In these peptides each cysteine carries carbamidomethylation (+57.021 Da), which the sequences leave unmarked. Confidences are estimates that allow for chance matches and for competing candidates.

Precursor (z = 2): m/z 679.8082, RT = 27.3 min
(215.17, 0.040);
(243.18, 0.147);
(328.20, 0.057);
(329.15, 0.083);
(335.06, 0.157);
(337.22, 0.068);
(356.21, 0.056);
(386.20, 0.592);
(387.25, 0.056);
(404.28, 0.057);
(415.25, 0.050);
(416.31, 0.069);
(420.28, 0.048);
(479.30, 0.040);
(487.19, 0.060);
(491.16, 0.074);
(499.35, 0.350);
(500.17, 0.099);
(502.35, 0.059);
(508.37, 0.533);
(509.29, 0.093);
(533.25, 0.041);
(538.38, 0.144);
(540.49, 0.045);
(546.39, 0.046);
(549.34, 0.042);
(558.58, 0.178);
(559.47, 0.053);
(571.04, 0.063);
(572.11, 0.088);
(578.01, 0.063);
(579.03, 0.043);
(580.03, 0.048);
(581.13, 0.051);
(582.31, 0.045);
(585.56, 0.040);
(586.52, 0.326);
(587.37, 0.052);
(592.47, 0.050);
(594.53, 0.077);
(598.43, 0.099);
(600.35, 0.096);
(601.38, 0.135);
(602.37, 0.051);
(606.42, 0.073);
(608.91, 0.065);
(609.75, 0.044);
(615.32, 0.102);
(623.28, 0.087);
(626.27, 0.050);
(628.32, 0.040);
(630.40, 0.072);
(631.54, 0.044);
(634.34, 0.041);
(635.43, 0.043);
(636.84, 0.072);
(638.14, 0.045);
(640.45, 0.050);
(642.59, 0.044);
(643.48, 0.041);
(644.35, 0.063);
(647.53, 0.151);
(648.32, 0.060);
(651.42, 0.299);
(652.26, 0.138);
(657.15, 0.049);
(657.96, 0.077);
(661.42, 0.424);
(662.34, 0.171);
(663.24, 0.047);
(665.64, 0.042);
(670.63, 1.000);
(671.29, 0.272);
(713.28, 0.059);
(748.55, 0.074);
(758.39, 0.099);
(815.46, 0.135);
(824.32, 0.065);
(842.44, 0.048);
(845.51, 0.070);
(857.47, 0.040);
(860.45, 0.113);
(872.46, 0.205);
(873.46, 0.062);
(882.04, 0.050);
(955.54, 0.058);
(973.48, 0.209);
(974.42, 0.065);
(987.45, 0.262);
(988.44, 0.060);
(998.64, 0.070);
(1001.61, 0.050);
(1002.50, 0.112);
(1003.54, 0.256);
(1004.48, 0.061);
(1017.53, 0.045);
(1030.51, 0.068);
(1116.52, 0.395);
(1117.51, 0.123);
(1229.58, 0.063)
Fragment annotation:
329.15	y3 +GD[-18.0106]R
386.20	y4 +G
499.35	y5 +I
598.43	y6 +V
758.39	y7 +C
815.46	y8 +G
872.46	y9 +G
987.45	y10 +D
1116.52	y11 +E
623.28	y12²⁺ +E
243.18	b2 +LE
487.19	b4 +ED
601.38	b6 +GG
860.45	b8 +CV
973.48	b9 +I
1030.51	b10 +G
842.44	b8-H2O
955.54	b9-H2O
215.17	a2
1002.50	a10
670.63	prec-H2O²⁺
387.25	y4 13C
500.17	y5 13C
602.37	b6 13C
873.46	y9 13C
974.42	b9 13C
988.44	y10 13C
1117.51	y11 13C
Sequence: LEEDGGCVIGGD[-18.0106]R
Estimated confidence: highly likely
PTMs: dehydration on D12 | Share of listed intensity explained: 43% | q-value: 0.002

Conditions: Experimental condition: run type: standard; material: synthetic tryptic peptide pool. Fragmentation: CID; instrument: Orbitrap Fusion ETD. MS2 resolution: low (0.5 m/z tolerance). The sample consists of synthetic peptides.